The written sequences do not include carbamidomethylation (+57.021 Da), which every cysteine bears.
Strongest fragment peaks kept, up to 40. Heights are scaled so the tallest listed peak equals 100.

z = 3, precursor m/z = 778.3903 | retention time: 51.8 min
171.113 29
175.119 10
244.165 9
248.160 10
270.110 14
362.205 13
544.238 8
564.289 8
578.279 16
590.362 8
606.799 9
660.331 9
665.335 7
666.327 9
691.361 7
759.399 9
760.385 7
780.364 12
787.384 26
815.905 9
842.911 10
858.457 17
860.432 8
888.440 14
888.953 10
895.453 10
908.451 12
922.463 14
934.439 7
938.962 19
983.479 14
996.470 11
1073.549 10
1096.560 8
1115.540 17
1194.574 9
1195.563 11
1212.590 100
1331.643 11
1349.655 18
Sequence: VAM[+15.9949]SLLEPDQHIDYDKISSR
Assignment confidence: 0.90
Could also be: none in contention
Mods: oxidation on M3
Chemical formula: C100H161N27O35S
Calculated monoisotopic mass: 2332.1369 Da
Explained intensity: 20%
Residues the ladder does not order: V1-A2, M3-L5, L6-E7, P8-H11, D13-D15, K16-S19
Marked peaks:
175.12  y1
590.36  y5
983.48  y8
1096.56  y9
787.38  y13++
908.45  y15++
171.11  b2
760.39  b7

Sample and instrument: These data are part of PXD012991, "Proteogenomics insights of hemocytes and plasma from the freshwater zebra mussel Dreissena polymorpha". Material from Dreissena polymorpha was analysed. Proteins were subjected to digestion with trypsin. Instrument of acquisition: Q Exactive.